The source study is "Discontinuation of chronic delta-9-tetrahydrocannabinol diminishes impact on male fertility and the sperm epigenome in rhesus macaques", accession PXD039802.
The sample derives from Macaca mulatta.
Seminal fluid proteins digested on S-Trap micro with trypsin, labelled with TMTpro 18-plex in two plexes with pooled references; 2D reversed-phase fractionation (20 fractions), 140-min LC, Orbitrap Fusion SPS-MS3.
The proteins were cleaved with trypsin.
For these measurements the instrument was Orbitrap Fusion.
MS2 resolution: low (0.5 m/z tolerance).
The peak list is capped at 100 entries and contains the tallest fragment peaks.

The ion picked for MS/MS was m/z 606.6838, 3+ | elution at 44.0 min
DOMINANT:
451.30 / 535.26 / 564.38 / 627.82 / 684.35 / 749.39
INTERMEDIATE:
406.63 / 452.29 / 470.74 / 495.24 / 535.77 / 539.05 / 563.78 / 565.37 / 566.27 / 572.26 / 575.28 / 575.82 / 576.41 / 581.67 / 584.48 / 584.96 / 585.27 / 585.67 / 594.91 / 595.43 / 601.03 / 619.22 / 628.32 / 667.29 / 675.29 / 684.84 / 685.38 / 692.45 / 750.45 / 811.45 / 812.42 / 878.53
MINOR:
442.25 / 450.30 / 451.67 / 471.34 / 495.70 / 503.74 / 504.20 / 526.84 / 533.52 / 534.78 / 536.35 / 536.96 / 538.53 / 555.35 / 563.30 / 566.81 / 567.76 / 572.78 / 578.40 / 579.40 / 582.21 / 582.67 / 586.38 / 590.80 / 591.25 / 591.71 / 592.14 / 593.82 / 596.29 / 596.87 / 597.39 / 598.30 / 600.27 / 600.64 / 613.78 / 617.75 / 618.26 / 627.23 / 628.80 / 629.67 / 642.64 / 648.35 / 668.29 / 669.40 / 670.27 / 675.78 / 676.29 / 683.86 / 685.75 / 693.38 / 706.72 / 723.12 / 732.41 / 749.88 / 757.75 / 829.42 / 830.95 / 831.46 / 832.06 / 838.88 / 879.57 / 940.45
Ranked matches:
  (+304.21)-HLEQQEGQLK(+304.21) | 0.99
Modified residues: a TMTpro tag on the N-terminus and a TMTpro tag on K10
Precursor mass error: +0.2 ppm
Share of listed intensity explained: 40%
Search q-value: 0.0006
Protein match: Involucrin (IVL, A0A1D5RFC6)
Protein's organism: Macaca mulatta
Neutral mass: 1817.030 Da
Ion assignments: 627.82 b8++, 451.30 y1, 564.38 y2, 535.26 b6++, 749.39 y4, 684.84 b9++, 563.78 b7++, 470.74 b5++, 812.42 b4, 692.45 y3, 878.53 y5, 565.37 y2 13C, 555.35 b2, 879.57 y5 13C, 442.25 b1, 693.38 y3 13C, 940.45 b5